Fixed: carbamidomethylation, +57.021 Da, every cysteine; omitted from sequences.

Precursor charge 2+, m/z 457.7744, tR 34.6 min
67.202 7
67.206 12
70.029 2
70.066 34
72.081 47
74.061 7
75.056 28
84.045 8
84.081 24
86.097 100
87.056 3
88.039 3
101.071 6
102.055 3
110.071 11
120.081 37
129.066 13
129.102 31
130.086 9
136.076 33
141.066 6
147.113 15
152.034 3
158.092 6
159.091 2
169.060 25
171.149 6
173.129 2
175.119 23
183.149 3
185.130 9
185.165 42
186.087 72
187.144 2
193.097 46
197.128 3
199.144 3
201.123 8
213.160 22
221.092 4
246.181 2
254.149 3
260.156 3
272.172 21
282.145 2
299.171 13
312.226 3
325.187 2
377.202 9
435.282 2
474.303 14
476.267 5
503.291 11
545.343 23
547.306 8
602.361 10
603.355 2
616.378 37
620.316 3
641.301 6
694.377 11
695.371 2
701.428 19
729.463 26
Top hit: GQLAASVLR
Reliability: very high
PTMs: none | Calculated monoisotopic mass: 913.5345 Da | Cleavages seen: 5 of 8 | Taxon: Homo sapiens | Residues whose order the peaks leave open: G1-Q2, S6-L8
Peak identities: 72.081 = V immonium, 84.045 = Q-NH3 immonium, 86.097 = L/I immonium, 101.071 = Q immonium, 158.092 = a2+, 169.060 = b2-NH3+, 175.119 = y1+, 185.130 = internal LA, 185.165 = internal VL-CO, 186.087 = b2+, 213.160 = internal VL, 282.145 = b3-NH3+, 299.171 = b3+, 474.303 = y4+, 545.343 = y5+, 616.378 = y6+, 729.463 = y7+

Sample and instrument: The analysed material came from Homo sapiens. Recorded for this sample: strain: M9-ENL1; material: cell lysate; extract: neutravidin pull-down with biotinylated micheliolide probe. The digesting enzyme was trypsin. Fragmentation by HCD; spectra measured on Q Exactive Plus.